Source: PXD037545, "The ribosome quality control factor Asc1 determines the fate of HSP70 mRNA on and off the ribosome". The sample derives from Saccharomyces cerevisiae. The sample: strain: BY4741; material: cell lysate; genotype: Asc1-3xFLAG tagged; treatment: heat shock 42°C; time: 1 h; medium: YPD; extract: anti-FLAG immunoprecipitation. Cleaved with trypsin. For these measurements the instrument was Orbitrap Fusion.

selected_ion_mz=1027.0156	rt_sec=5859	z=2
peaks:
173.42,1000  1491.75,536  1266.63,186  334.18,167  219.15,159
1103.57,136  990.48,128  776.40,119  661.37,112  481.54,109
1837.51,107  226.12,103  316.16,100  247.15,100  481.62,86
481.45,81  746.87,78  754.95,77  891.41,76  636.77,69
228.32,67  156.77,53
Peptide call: VFSLDPQYLVDDLRPEF (99%)
PTMs: none | Calculated mass: 2052.0204 Da | Explained intensity: 50% | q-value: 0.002 | Species: Saccharomyces cerevisiae | Cleavage: one end was not made by the enzyme
Annotation: 219.15 a2; 226.12 int(PQ); 247.15 b2; 334.18 b3; 661.37 y5; 776.40 y6; 891.41 y7; 990.48 y8; 1103.57 y9; 1266.63 y10; 1491.75 y12